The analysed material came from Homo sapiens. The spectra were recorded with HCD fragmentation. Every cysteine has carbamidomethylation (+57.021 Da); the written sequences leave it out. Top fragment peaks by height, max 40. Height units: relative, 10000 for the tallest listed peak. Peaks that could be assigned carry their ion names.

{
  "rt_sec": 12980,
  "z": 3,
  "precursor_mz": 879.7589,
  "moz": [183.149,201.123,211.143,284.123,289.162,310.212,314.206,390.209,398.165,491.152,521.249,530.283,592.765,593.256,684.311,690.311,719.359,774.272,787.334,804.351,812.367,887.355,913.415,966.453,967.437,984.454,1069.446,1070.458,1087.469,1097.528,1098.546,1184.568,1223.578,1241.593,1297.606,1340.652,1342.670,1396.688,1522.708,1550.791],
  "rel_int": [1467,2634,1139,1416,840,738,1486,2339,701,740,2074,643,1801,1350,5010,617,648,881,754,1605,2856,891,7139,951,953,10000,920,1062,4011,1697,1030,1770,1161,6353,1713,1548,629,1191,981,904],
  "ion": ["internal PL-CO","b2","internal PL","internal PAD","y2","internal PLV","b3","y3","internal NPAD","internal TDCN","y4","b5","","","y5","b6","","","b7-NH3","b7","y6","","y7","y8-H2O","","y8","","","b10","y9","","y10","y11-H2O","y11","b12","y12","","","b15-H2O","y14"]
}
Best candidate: SLLTDCNPADPLVGSIATQYMTNR [99%]
Modified residues: only the fixed ones
Chemical formula: C111H181N31O39S2
Calculated monoisotopic mass: 2636.2574 Da
Mass error: -1.0 ppm
Explained intensity: 85%
Cleavages seen: 17 of 23
Precursor neutral mass: 2636.255 Da